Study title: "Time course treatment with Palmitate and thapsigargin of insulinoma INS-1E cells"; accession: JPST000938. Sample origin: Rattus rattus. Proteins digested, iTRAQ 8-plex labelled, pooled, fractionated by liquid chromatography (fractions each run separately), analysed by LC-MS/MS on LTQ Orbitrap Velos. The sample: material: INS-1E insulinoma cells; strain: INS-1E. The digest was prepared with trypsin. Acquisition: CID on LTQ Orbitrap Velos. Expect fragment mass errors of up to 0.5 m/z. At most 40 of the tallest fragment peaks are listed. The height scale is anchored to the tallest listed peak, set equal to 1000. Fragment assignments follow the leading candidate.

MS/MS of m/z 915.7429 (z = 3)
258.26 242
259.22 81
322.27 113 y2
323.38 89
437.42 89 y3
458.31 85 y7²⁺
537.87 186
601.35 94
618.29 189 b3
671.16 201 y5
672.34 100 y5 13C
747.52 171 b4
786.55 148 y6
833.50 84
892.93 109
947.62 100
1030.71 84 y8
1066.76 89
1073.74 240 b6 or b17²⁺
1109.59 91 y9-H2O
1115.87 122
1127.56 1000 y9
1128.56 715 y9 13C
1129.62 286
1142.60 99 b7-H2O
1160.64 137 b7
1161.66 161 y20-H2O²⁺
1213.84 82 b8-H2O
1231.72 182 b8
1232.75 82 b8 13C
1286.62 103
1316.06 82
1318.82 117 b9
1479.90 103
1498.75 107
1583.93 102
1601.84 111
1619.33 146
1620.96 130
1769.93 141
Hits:
* (+304.21)-TVIEYYSASNGEPDEDAYDM(+15.99)R (confident)
Molecular formula: C110[13C]7H173N28[15N]O45S
Calculated monoisotopic mass: 2744.2066 Da
Matched intensity: 62%
Neutral mass: 2744.207 Da